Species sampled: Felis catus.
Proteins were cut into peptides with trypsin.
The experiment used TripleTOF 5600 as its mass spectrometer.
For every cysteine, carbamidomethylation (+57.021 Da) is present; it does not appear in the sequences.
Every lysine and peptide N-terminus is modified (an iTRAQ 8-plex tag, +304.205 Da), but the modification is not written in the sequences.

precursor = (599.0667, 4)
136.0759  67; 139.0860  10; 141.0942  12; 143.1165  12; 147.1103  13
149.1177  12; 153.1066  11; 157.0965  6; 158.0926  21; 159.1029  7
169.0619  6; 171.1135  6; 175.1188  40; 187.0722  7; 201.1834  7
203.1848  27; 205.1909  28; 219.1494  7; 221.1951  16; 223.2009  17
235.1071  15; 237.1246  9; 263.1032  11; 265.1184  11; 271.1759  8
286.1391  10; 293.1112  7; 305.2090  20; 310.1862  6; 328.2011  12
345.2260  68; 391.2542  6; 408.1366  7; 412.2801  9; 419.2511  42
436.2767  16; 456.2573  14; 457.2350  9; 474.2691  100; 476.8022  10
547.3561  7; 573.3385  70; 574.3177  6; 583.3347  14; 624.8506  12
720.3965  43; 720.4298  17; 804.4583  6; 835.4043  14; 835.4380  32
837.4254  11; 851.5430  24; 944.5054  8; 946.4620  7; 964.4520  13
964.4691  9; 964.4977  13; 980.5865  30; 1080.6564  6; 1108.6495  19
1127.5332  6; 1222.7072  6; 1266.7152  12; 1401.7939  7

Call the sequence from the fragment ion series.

With a charge of 4+, the precursor at m/z 599.0667 amounts to 2392.238 Da as a neutral molecule.

The y series goes from the C-terminus, and its starting value is water plus a proton (19.018):
y1 175.1188: +156.1010 = R
y3 345.2260: +170.1072 = possibly A + V, or G + L/I
y4 474.2691: +129.0431 = E
y5 573.3385: +99.0694 = V
y6 720.3965: +147.0580 = F
y7 835.4380: +115.0415 = D
y8 964.4691: +129.0311 = E
y9 1127.5332: +163.0641 = Y
From the final y ion to the whole peptide (MH+): 1265.71 = an unassigned stretch

b-ion series, N-terminus onward, starting at 1.007 (a proton):
b1 419.2511: +418.2438 = N with the terminal +304.21
b2 851.5430: +432.2919 = K(+304.21)
b3 980.5865: +129.0435 = E
b4 1108.6495: +128.0630 = Q
b6 1266.7152: +158.0657 = possibly A + S, or G + T

That gives NKEQ(158.0657 Da)YEDFVE(170.1072 Da)R; these steps do not settle the rest.

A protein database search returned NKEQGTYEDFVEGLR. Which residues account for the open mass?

158.0657 Da is GT, whose residues add up to 158.069.
170.1072 Da is GL, whose residues add up to 170.106.
Peptide mass: 2392.248 Da (calculated).

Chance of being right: 99%
Ions assigned:
474.2691 y4
573.3385 y5
345.2260 y3
136.0759 Imm-Y
720.3965 y6
419.2511 b1
175.1188 y1
835.4380 y7
980.5865 b3
851.5430 b2
158.0926 y1-NH3
305.2090 intact tag
1108.6495 b4
235.1071 internal-DF-CO
583.3347 b5 2+
456.2573 y4-H2O
143.1165 internal-GL-CO
1266.7152 b6
328.2011 y3-NH3
624.8506 b6-H2O 2+
837.4254 b9 2+
263.1032 internal-DF
265.1184 internal-TY
286.1391 internal-VEG
457.2350 y4-NH3
964.4691 y8
271.1759 y2-NH3
946.4620 y8-H2O
293.1112 internal-YE
408.1366 internal-YED
1080.6564 a4
171.1135 internal-GL
1127.5332 y9
391.2542 a1